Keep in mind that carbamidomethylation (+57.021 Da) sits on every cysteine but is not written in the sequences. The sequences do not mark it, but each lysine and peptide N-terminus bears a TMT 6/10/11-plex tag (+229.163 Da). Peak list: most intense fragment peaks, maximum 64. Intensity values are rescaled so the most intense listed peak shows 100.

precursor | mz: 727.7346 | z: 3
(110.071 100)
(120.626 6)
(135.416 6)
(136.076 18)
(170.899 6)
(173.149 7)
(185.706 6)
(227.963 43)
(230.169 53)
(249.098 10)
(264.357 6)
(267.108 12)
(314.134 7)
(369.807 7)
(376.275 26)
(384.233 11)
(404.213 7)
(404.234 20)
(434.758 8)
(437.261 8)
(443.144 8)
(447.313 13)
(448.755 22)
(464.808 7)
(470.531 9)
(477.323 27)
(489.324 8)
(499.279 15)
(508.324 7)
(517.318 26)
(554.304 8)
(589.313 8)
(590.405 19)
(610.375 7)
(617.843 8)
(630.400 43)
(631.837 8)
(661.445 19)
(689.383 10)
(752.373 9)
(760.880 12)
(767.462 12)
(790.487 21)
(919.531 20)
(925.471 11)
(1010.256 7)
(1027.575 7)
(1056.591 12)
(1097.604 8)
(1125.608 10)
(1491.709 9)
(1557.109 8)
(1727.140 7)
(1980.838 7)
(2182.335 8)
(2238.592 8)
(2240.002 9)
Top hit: SSIIHETQHEEALTK
Estimated probability: 99%
Theoretical neutral mass: 2180.1843 Da
Cleavages seen: 13 of 14
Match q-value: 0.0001
Protein match: Titin (sls, Q9I7U4)
Position in protein: 1920-1934
Organism: Drosophila melanogaster
Annotation: 110.07 imm(H); 230.17 whole tag; 630.40 b4; 477.32 y2; 376.28 y1; 517.32 b3; 448.76 b6++; 790.49 y5; 404.23 b2; 919.53 y6; 590.41 y3; 661.45 y4; 499.28 b7++; 760.88 b11++; 1056.59 y7; 767.46 b5; 267.11 HE internal; 384.23 b5++; 1125.61 b8; 249.10 HE-H2O internal; 752.37 b11-NH3++; 631.84 b9++; 554.30 b8-H2O++; 489.32 a3

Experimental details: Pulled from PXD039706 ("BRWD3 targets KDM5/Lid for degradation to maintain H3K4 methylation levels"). In terms of species, the sample is from Drosophila melanogaster. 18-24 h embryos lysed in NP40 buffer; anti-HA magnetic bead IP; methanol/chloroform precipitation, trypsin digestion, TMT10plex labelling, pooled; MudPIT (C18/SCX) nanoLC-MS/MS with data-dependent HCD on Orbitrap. Conditions of this sample: material: embryos; time: 18-24 h after egg laying; extract: anti-HA immunoprecipitation; mixed conditions: BRWD3-HA IP and Oregon-R control IP, 3 replicates each. The digestion used trypsin. How were the spectra acquired? On Orbitrap Fusion, using HCD.